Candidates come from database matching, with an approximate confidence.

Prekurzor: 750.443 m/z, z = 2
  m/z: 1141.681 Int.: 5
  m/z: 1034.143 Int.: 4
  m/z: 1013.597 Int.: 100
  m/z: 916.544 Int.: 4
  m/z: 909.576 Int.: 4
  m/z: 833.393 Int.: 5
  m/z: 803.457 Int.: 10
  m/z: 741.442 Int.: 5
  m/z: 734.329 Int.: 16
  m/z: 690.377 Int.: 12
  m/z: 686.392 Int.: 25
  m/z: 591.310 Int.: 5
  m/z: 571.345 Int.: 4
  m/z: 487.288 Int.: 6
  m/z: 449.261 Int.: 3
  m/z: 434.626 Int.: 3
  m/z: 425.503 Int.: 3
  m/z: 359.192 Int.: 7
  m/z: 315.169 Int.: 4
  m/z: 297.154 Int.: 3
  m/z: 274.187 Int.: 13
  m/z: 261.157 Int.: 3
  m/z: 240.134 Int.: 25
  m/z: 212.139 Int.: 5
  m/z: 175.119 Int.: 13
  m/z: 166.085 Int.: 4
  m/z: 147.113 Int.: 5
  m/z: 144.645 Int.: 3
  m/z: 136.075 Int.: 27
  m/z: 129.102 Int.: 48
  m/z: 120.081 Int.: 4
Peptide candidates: {"KTEKPLLVTSEVR": "99%"}
Mods: none
Calculated monoisotopic mass: 1498.8719 Da
Explained intensity: 57%
Measured neutral mass: 1498.871 Da
Residues the ladder does not order: T2-E3, T9-E11
Matched peaks: 175.119 [y1] | 212.139 [b2-H2O] | 274.187 [y2] | 359.192 [b3] | 487.288 [b4] | 571.345 [y10++] | 591.310 [y5] | 686.392 [y12++] | 690.377 [y6] | 741.442 [precursor-H2O++] | 803.457 [y7] | 909.576 [b8] | 916.544 [y8] | 1013.597 [y9] | 1141.681 [y10]

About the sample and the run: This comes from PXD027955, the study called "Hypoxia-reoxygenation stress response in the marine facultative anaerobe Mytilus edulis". Sample: Mytilus edulis. Sample conditions: material: digestive gland mitochondria; extract: phosphoprotein enrichment; treatment: normoxic control. The proteins underwent trypsin digestion. These spectra were measured on Q Exactive.